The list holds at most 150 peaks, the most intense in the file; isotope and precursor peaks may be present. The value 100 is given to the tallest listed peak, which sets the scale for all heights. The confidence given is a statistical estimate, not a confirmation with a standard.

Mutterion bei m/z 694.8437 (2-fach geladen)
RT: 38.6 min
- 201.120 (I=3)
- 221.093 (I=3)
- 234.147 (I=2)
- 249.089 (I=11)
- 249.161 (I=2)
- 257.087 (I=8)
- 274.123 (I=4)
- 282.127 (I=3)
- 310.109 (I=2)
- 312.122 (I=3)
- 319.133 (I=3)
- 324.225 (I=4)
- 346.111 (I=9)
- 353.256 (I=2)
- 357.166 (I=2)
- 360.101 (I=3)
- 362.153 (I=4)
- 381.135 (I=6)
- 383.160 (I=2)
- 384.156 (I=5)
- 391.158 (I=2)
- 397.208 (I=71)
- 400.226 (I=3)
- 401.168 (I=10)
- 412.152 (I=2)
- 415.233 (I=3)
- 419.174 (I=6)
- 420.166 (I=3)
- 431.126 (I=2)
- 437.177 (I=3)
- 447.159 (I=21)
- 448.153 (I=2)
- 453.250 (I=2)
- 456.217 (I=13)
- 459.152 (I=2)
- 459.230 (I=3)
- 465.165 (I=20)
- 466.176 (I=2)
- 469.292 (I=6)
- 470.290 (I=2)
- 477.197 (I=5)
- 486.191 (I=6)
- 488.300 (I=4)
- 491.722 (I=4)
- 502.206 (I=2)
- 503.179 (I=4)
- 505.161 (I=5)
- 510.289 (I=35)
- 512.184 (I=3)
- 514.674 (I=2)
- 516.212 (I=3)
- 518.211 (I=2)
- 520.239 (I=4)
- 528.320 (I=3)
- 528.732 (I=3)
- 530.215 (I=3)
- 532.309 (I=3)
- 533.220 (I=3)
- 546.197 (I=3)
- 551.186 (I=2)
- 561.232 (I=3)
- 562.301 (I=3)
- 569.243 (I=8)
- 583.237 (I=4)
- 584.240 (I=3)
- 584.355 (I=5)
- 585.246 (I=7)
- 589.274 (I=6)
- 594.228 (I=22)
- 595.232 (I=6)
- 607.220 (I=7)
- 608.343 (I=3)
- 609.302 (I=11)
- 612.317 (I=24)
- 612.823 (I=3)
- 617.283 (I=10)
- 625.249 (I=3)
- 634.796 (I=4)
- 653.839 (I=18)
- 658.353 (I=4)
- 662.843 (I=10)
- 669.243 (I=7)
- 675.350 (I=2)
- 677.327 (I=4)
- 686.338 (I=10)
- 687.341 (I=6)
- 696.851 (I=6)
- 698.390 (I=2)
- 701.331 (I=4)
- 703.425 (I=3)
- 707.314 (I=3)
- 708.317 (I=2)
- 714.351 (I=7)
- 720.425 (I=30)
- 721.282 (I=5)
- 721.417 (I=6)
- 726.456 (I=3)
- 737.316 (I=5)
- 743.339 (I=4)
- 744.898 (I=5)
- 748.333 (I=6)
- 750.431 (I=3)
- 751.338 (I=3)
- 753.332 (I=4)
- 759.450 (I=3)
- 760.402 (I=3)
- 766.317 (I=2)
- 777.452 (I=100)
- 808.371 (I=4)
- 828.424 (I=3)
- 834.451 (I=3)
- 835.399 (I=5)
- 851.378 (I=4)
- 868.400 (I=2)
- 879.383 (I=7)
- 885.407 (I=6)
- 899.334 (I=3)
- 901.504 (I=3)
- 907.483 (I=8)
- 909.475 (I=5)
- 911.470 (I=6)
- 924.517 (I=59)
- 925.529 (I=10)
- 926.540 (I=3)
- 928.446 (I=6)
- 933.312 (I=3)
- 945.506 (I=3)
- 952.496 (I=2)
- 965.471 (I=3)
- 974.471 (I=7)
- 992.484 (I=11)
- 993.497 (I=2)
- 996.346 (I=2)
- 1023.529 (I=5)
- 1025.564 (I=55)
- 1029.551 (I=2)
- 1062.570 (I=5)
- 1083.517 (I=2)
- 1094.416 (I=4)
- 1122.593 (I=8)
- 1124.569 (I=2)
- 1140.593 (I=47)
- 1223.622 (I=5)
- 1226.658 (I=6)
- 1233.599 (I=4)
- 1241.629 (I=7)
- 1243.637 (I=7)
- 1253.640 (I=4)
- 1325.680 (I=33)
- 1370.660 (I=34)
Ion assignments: y2 = 234.147 | y3 = 397.208 | y4 = 510.289 | y6 = 720.425 | y7 = 777.452 | y8 = 924.517 | y9 = 1025.564 | y10 = 1140.593 | y11 = 1241.629 | b2 = 249.089 | b4 = 465.165 | b6 = 669.243 | b7 = 766.317 | b8 = 879.383 | b9 = 992.484 | y7-H2O = 759.450 | y8-NH3 = 907.483 | y10-H2O = 1122.593 | y11-H2O = 1223.622 | y11-H2O++ = 612.317 | b3-H2O = 346.111 | b4-CH4SO = 401.168 | b4-H2O = 447.159 | b5-H2O = 594.228 | b9-H2O = 974.471 | a2 = 221.093 | p-CH4SO++ = 662.843 | p-NH3++ = 686.338 | int PII = 324.225 | int FGPI = 415.233 | b5-H2O isotope = 595.232 | y11-H2O++ isotope = 612.823
Suggested sequence: M[Oxidation]TDTFGPIIYSK (prob. 99%)
Mods: oxidation on M1 | Calculated monoisotopic mass: 1387.6694 Da | Mass error: +2.5 ppm | Bond coverage: 10 of 11 | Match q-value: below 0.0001 | Species: Flavobacterium johnsoniae | Observed mass: 1387.673 Da

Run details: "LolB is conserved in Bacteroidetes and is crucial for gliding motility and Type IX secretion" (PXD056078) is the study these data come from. Sample from Flavobacterium johnsoniae. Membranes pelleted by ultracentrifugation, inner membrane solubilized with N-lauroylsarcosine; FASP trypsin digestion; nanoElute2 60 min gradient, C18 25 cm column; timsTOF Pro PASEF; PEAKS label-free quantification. Enzyme used for proteolysis: trypsin. Spectrometer: timsTOF Pro.